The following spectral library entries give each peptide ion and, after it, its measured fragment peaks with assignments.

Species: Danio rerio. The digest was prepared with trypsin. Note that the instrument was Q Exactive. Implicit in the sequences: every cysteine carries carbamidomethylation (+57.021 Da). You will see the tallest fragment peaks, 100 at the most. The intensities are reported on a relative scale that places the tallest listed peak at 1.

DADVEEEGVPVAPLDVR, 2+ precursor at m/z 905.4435
129.10 (0.139) int. GV-CO
130.09 (0.056)
136.08 (0.085)
147.11 (0.033)
157.10 (0.031) int. GV
159.08 (0.040) a2
169.10 (0.021) int. AP
169.13 (0.022) int. VP-CO
173.13 (0.027)
175.11 (0.023)
175.12 (0.090) y1
185.09 (0.038)
187.07 (0.057) b2
187.11 (0.035) int. DV-CO
187.14 (0.022)
197.13 (0.036) int. VP
201.12 (0.062) int. VE-CO
203.10 (0.047)
215.10 (0.030) int. DV
215.14 (0.036)
216.10 (0.021)
217.29 (0.037)
227.10 (0.024)
228.13 (0.024)
228.17 (0.028)
229.12 (0.055) int. VE
230.11 (0.059)
235.11 (0.033)
241.08 (0.057) int. EE-H2O
242.15 (0.028)
243.14 (0.024)
244.13 (0.033)
254.15 (0.027) int. GVP
259.09 (0.045) int. EE
268.17 (0.024) int. PVA
274.19 (0.365) y2
286.14 (0.073) int. ADV
296.20 (0.022) int. VPV
298.17 (0.026)
302.10 (0.194) b3
314.13 (0.049)
325.19 (0.025)
326.17 (0.026) int. PLD
330.16 (0.031)
350.13 (0.029)
358.16 (0.029) int. VEE
369.17 (0.027)
370.12 (0.025) int. EEE-H2O
373.17 (0.034) a4
375.22 (0.083)
388.14 (0.033) int. EEE
392.18 (0.022)
401.16 (0.069) b4
405.21 (0.030)
419.19 (0.023)
429.23 (0.027)
433.21 (0.071)
473.19 (0.027) int. DVEE
474.29 (0.021) y9-H2O++
477.20 (0.026)
504.28 (0.022)
521.28 (0.036)
530.21 (0.052) b5
532.28 (0.040)
542.17 (0.023)
546.26 (0.024)
564.27 (0.023)
582.32 (0.021) y5-NH3
587.23 (0.023)
599.35 (0.126) y5
614.22 (0.021)
659.25 (0.055) b6
670.39 (0.085) y6
736.99 (0.028)
755.44 (0.025)
773.46 (0.079)
780.85 (0.023)
788.29 (0.024) b7
797.34 (0.022)
827.29 (0.023) b8-H2O
845.31 (0.069) b8
866.51 (1.000) y8
896.95 (0.021)
926.39 (0.024)
939.50 (0.033)
965.58 (0.035) y9
1022.59 (0.130) y10
1023.62 (0.081)
1035.95 (0.036)
1067.55 (0.031)
1104.49 (0.066)
1151.63 (0.054) y11
1169.03 (0.027)
1169.51 (0.025)
1225.55 (0.056)
1280.68 (0.056) y12
1281.69 (0.064) y12 M+1
1409.72 (0.060) y13
1410.74 (0.064)
1466.78 (0.024)
Chance of being right: 99%

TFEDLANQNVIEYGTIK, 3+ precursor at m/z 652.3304
136.08 (0.195) imm(Y)
141.07 (0.052)
143.12 (0.099)
147.11 (0.243) y1
157.13 (0.272) int. LA-CO
159.09 (0.106)
169.13 (0.069)
171.11 (0.083)
173.13 (0.101)
175.12 (0.127)
180.10 (0.073)
183.15 (0.054)
185.13 (0.174) int. LA
185.16 (0.086)
186.09 (0.062) int. AN
186.12 (0.053)
187.07 (0.061)
187.14 (0.114) int. TI-CO
196.15 (0.081)
197.13 (0.162) int. TI-H2O
199.18 (0.060)
201.12 (0.454) y4-NH3++
214.15 (0.161)
215.14 (0.140) int. TI
221.13 (1.000) a2
225.10 (0.050)
226.08 (0.084)
226.12 (0.052)
228.13 (0.062)
229.12 (0.178) int. DL
233.17 (0.057)
234.14 (0.096)
242.15 (0.071)
243.11 (0.144) int. NQ
243.13 (0.125) int. IE
244.17 (0.099)
245.08 (0.174) int. ED
249.12 (0.371) b2
251.15 (0.059)
260.20 (0.126) y2
277.12 (0.222) int. FE
300.16 (0.109) int. DLA
304.13 (0.073) int. YGT-H2O
322.14 (0.050) int. YGT
323.14 (0.050)
340.15 (0.052)
344.19 (0.050)
357.18 (0.076)
361.25 (0.077) y3
378.17 (0.062) b3
392.15 (0.096) int. FED
400.26 (0.063) y4-H2O
415.16 (0.088)
418.27 (0.171) y4
433.17 (0.103)
436.23 (0.080)
473.28 (0.064)
475.18 (0.062) b4-H2O
483.29 (0.105)
493.20 (0.221) b4
504.29 (0.051)
546.26 (0.109)
549.31 (0.086)
563.32 (0.063) y5-H2O
568.35 (0.111)
578.28 (0.077) a5
581.33 (0.455) y5
588.26 (0.077)
601.35 (0.087)
606.28 (0.133) b5
632.31 (0.052)
658.39 (0.068)
659.30 (0.085) b6-H2O
677.30 (0.124)
692.36 (0.121) y6-H2O
695.42 (0.115)
710.37 (0.529) y6
748.40 (0.070)
774.33 (0.051) b7-NH3
791.34 (0.056)
805.46 (0.146)
808.50 (0.098)
809.51 (0.119)
816.48 (0.058)
823.46 (0.922) y7
862.45 (0.100)
869.47 (0.067)
879.54 (0.087)
881.54 (0.056)
919.42 (0.084) b8
922.53 (0.191) y8
934.50 (0.063)
947.52 (0.054)
964.56 (0.062)
965.57 (0.087)
976.49 (0.058)
1027.61 (0.069)
1036.57 (0.138) y9
1147.59 (0.051) y10-NH3
1191.60 (0.069)
Chance of being right: 99%

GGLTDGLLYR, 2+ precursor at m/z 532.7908
74.06 (0.037) imm(T)
84.04 (0.030)
84.08 (0.039)
86.10 (1.000) imm(L/I)
87.06 (0.020) a2
88.04 (0.012) imm(D)
101.07 (0.012)
102.06 (0.026)
102.09 (0.062)
110.07 (0.035)
115.05 (0.020) b2
120.08 (0.095)
129.07 (0.011)
129.10 (0.051)
130.09 (0.014)
136.08 (0.041) imm(Y)
141.07 (0.012)
142.12 (0.011)
143.12 (0.038) int. GL-CO
147.11 (0.034)
152.11 (0.011)
158.09 (0.021) y1-NH3
159.08 (0.012)
159.09 (0.012)
169.13 (0.012)
171.08 (0.024)
171.11 (0.025) int. GL
175.12 (0.132) y1
183.11 (0.018)
187.07 (0.013)
187.14 (0.043) int. LT-CO
189.09 (0.024) int. TD-CO
197.13 (0.023) int. LT-H2O
199.07 (0.012) int. TD-H2O
200.14 (0.026) a3
201.12 (0.015)
213.03 (0.131)
215.14 (0.052) int. LT
217.08 (0.030) int. TD
223.16 (0.013)
228.13 (0.101) b3
249.16 (0.013)
251.15 (0.012)
272.16 (0.038) int. GLT
274.10 (0.023) int. TDG
283.18 (0.015)
284.20 (0.014) int. GLL
286.14 (0.024) int. DGL
303.16 (0.043)
311.17 (0.030) b4-H2O
321.15 (0.040) y2-NH3
329.18 (0.052) b4
338.18 (0.090) y2
341.18 (0.013)
359.19 (0.013)
387.19 (0.013) int. GLTD
426.20 (0.011) b5-H2O
434.24 (0.024) y3-NH3
451.27 (0.121) y3
466.76 (0.015) y8-H2O++
483.22 (0.011) b6-H2O
495.28 (0.017) y9-H2O++
514.78 (0.011)
523.78 (0.013) precursor-H2O++
564.35 (0.046) y4
612.38 (0.017)
621.37 (0.394) y5
718.38 (0.014) y6-H2O
719.38 (0.013) y6-NH3
736.40 (0.306) y6
793.42 (0.012)
819.43 (0.027) y7-H2O
837.45 (0.308) y7
847.43 (0.039)
Chance of being right: 99%